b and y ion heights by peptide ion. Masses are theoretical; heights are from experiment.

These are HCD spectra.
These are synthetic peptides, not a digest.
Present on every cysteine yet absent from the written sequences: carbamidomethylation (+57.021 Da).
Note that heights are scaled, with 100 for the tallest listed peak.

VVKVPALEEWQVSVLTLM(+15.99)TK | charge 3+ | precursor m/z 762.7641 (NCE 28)
147.113(8) y1
199.144(9) b2
248.160(5) y2
327.239(9) b3
395.196(15) y3
426.307(26) b4
483.287(6) b9++
508.280(19) y4
576.327(9) b10++
594.397(4) b6
609.328(40) y5
640.356(29) b11++
689.890(14) b12++
707.481(9) b7
722.412(61) y6
733.406(7) b13++
782.940(5) b14++
821.480(24) y7
836.524(9) b8
839.482(3) b15++
908.512(100) y8
930.992(11) y16++
965.567(31) b9
1007.581(44) y9
1044.574(5) y18++
1135.639(14) y10
1151.646(12) b10
1279.704(11) b11
1321.718(4) y11

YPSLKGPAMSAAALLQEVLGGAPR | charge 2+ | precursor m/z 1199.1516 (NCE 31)
175.119(93) y1
261.123(32) b2
348.155(59) b3
457.252(30) y5
461.239(28) b4
589.334(75) b5
612.359(21) y12++
646.356(84) b6
669.404(24) y7
926.505(40) y9
945.486(29) b9
969.035(29) y20++
1025.578(17) y21++
1032.518(21) b10
1039.589(26) y10
1069.094(26) y22++
1152.674(32) y11
1294.748(23) y13
1452.817(60) y15
1471.798(25) b15
1583.857(31) y16
1751.947(52) y18
1808.969(100) y19

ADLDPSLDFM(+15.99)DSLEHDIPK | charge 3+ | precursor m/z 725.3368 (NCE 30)
147.113(6) y1
187.071(30) b2
244.166(55) y2
300.155(17) b3
357.250(9) y3
415.182(23) b4
472.277(3) y4
512.235(2) b5
609.336(8) y5
674.316(3) y11++
731.830(12) y12++
738.378(6) y6
788.372(11) y13++
831.888(11) y14++
880.414(100) y15++
937.927(13) y16++
994.469(4) y17++
1053.521(9) y9
1347.625(3) y11
1462.652(4) y12

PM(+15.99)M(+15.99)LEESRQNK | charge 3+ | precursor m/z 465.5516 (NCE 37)
147.113(71) y1
245.095(89) b2
261.156(19) y2
316.677(73) y5++
381.199(17) y6++
389.214(15) y3
392.131(66) b3
445.720(27) y7++
502.262(59) y8++
505.215(38) b4
575.780(32) y9++
632.347(52) y5
761.390(59) y6
890.433(100) y7
1003.517(56) y8

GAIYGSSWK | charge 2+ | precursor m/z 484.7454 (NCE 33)
129.066(8) b2
147.113(11) y1
242.150(20) b3
333.192(15) y2
364.174(3) y6++
420.224(9) y3
420.716(1) y7++
507.256(8) y4
564.278(66) y5
727.341(100) y6
840.425(15) y7

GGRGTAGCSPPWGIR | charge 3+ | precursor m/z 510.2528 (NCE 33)
175.119(10) y1
250.632(1) b6++
271.151(2) b3
279.143(3) b7++
288.203(4) y2
314.682(23) y5++
328.173(1) b4
345.224(11) y3
359.158(3) b8++
363.208(73) y6++
402.674(1) b9++
406.724(1) y7++
429.220(3) b5
499.727(1) b11++
500.258(11) b6
531.304(18) y4
557.279(35) b7
628.357(100) y5
707.854(1) y13++
717.310(14) b8
725.409(77) y6
804.342(26) b9
812.441(19) y7
972.472(1) y8

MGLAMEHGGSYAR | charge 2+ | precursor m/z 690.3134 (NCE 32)
175.119(27) y1
189.069(32) b2
246.156(5) y2
302.153(46) b3
373.190(25) b4
374.180(34) y7++
409.219(4) y3
438.702(10) y8++
496.251(4) y4
504.222(24) y9++
504.231(24) b5
539.740(40) y10++
553.273(14) y5
596.282(16) y11++
610.294(94) y6
624.793(31) y12++
633.273(4) b6
747.353(100) y7
770.332(10) b7
827.354(4) b8
876.396(71) y8
971.407(2) b10
1007.436(59) y9
1078.474(42) y10
1134.471(2) b11
1191.557(5) y11
1205.508(3) b12
1248.579(9) y12

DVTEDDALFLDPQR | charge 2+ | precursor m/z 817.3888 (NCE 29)
175.119(5) y1
215.103(19) b2
303.178(2) y2
316.150(11) b3
400.230(100) y3
445.193(3) b4
515.257(37) y4
560.220(3) b5
628.341(26) y5
675.247(3) b6
746.284(9) b7
775.410(52) y6
859.368(6) b8
888.494(23) y7
959.531(11) y8
1006.436(3) b9
1074.558(10) y9
1119.520(1) b10
1189.585(16) y10
1318.627(8) y11
1419.675(7) y12

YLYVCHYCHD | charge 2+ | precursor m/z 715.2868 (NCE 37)
271.104(69) y2
277.155(100) b2
366.132(8) y5++
431.134(56) y3
440.218(15) b3
446.147(13) y6++
495.681(7) y7++
577.213(8) y8++
594.198(43) y4
731.257(42) y5
836.376(3) b6
891.287(41) y6
990.356(22) y7
1153.419(24) y8
1266.503(3) y9

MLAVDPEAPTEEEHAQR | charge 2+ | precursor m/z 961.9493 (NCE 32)
175.119(5) y1
245.132(66) b2
303.178(4) y2
316.169(81) b3
374.215(8) y3
415.237(5) b4
500.228(1) y8++
511.274(16) y4
530.264(13) b5
548.755(15) y9++
584.273(17) y10++
640.316(10) y5
648.794(2) y11++
697.321(44) y12++
754.834(5) y13++
756.360(2) b7
769.359(12) y6
804.368(1) y14++
827.397(4) b8
839.887(2) y15++
898.401(5) y7
999.449(6) y8
1096.502(87) y9
1167.539(28) y10
1296.582(9) y11
1393.634(100) y12
1508.661(23) y13
1607.730(4) y14
1678.767(2) y15

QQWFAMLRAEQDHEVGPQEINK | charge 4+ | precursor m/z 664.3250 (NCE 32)
131.081(5) y2++
147.113(44) y1
257.124(19) b2
261.156(60) y2
364.701(14) y6++
374.240(27) y3
443.204(6) b3
503.282(16) y4
575.796(20) y10++
621.650(13) y16+++
631.311(7) b10++
665.330(82) y17+++
689.009(100) y18+++
697.339(6) y12++
728.394(37) y6
738.032(92) y19+++
785.415(83) y7
797.379(10) y14++
800.058(96) y20+++
884.484(80) y8
1033.010(12) y18++
1106.544(10) y19++

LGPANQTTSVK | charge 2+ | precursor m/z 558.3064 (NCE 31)
147.113(19) y1
171.113(8) b2
246.181(2) y2
268.166(4) b3
333.213(4) y3
424.727(2) y8++
434.261(3) y4
473.254(100) y9++
501.764(34) y10++
535.309(9) y5
581.304(2) b6
663.367(7) y6
777.410(19) y7
848.447(14) y8
945.500(9) y9
1002.521(10) y10

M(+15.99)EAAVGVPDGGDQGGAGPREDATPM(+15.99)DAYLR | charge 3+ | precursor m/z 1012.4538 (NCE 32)
175.119(4) y1
277.085(24) b2
348.122(40) b3
419.159(30) b4
518.228(8) b5
522.303(25) y4
575.249(18) b6
674.318(10) b7
804.378(2) y14++
881.419(2) y7
960.947(22) y18++
1053.503(9) y9
1075.482(30) y21++
1132.995(5) y22++
1181.522(100) y23++
1231.056(5) y24++
1259.567(46) y25++
1309.101(11) y26++
1344.620(10) y27++
1380.138(7) y28++

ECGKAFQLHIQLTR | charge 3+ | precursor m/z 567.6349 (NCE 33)
175.119(21) y1
276.167(10) y2
290.081(13) b2
315.700(2) y5++
347.102(1) b3
384.230(42) y6++
389.251(16) y3
411.184(1) b7++
440.772(12) y7++
475.197(1) b4
504.801(5) y8++
517.309(82) y4
536.256(7) b9++
546.234(3) b5
578.335(33) y9++
592.798(2) b10++
613.854(65) y10++
630.393(100) y5
656.827(2) b11++
677.901(11) y11++
693.302(3) b6
706.412(50) y12++
713.369(1) b12++
767.452(58) y6
786.427(3) y13++
821.361(3) b7
880.536(22) y7
934.445(6) b8
1008.595(10) y8
1071.504(1) b9
1155.663(5) y9
1226.700(3) y10